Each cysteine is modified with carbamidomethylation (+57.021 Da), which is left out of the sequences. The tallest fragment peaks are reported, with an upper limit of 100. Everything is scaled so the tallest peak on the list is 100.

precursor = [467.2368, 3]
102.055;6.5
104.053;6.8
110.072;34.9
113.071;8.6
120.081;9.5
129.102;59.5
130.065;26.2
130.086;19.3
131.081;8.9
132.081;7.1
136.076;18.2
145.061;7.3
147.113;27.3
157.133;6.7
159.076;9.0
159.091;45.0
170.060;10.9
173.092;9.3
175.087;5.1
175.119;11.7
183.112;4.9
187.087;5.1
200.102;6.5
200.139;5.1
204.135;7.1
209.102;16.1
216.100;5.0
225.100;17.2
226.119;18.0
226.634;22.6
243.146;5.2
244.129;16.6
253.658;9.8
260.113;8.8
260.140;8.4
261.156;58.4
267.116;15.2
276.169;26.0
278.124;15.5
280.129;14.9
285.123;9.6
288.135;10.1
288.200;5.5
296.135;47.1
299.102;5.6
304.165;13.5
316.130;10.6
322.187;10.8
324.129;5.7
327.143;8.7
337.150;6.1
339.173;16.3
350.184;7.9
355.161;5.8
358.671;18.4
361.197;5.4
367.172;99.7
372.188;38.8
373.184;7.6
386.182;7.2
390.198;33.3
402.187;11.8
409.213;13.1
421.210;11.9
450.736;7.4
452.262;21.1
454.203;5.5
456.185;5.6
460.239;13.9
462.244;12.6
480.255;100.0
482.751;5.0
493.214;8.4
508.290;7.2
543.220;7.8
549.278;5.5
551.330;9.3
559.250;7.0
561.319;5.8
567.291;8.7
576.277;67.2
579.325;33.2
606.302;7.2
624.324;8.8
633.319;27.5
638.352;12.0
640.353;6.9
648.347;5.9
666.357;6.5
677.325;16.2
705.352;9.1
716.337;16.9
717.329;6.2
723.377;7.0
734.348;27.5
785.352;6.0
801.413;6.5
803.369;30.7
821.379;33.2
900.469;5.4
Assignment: ASHALVSGTWENK
Conf.: 99%
Modifications: none | Formula: C61H94N18O20 | Theoretical neutral mass: 1398.6892 Da | Explained intensity: 66% | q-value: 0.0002 | Protein match: B-1,4-endoglucanase (PBR_0368, D8DY19) | Taxon: Segatella baroniae | Residues whose order the peaks leave open: A1-S2
What each peak is: E immonium (102.055), H immonium (110.072), y1-H2O (129.102), y1-NH3 (130.086), y2++ (131.081), int. SG (145.061), y1 (147.113), b2 (159.076), W immonium (159.091), b4-H2O++ (175.087), y3-NH3++ (187.087), int. HA (209.102), int. SH (225.100), y2-H2O (243.146), y2-NH3 (244.129), int. TW-CO (260.140), y2 (261.156), b3-H2O (278.124), y4-NH3++ (280.129), int. TW (288.135), b3 (296.135), int. WE (316.130), int. HAL (322.187), y6-H2O++ (358.671), b4 (367.172), y3-H2O (372.188), y3 (390.198), y7-H2O++ (402.187), a5 (452.262), b5-H2O (462.244), b5 (480.255), a6 (551.330), y4-NH3 (559.250), b6-H2O (561.319), y4 (576.277), b6 (579.325), b7-H2O (648.347), b7 (666.357), y5 (677.325), y6-H2O (716.337), b8 (723.377), y6 (734.348), y7-H2O (803.369), y7 (821.379)

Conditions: The sample is from Segatella baroniae B14. Sample conditions: strain: B14; material: cells; medium: M2-B. Proteolytic enzyme: trypsin. The instrument was Q Exactive HF, and the fragmentation method was HCD.